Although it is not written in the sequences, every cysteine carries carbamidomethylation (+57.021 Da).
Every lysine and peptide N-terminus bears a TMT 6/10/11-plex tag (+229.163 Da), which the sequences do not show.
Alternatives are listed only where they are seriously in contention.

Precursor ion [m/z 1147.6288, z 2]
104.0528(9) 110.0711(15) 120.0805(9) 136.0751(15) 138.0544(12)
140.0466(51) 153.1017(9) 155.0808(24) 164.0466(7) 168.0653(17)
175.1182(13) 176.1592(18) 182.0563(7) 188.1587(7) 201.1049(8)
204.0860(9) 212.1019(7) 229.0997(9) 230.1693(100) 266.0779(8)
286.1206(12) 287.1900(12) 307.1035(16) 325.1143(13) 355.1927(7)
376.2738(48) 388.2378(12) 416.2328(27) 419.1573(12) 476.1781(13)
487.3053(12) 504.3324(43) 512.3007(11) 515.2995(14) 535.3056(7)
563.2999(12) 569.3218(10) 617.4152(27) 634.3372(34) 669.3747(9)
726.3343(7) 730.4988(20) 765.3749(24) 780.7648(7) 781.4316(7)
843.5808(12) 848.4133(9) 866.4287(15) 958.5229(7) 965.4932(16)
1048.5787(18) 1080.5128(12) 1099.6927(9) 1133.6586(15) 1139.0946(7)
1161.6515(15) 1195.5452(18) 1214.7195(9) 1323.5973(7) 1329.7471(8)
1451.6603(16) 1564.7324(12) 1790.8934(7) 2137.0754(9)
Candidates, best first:
1. GEFAMTVDDQQLLIQK (secure)
Calculated monoisotopic mass: 2293.2394 Da | Share of listed intensity explained: 55% | Backbone bonds with an ion: 15 of 15 | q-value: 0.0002 | Source protein: Glycine--tRNA ligase (NEMVEDRAFT_v1g162025, A7RRU7) | Neutral mass: 2293.243 Da | Residues the ladder does not order: none
Fragment ions: 376.2738 -> y1; 504.3324 -> y2; 617.4152 -> y3; 730.4988 -> y4; 843.5808 -> y5; 1099.6927 -> y7; 1214.7195 -> y8; 1329.7471 -> y9; 287.1900 -> b1; 416.2328 -> b2; 563.2999 -> b3; 634.3372 -> b4; 765.3749 -> b5; 866.4287 -> b6; 965.4932 -> b7; 1080.5128 -> b8; 1195.5452 -> b9; 1323.5973 -> b10; 1451.6603 -> b11; 1564.7324 -> b12; 1790.8934 -> b14; 487.3053 -> y2-NH3; 848.4133 -> b6-H2O; 388.2378 -> a2; 535.3056 -> a3; 104.0528 -> immonium M; 120.0805 -> immonium F; 230.1693 -> intact tag

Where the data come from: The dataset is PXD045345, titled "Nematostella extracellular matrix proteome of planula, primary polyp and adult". Species of origin: Nematostella vectensis. Conditions of this sample: material: decellularized mesoglea (extracellular matrix). Enzyme used for proteolysis: trypsin. The instrument was Q Exactive.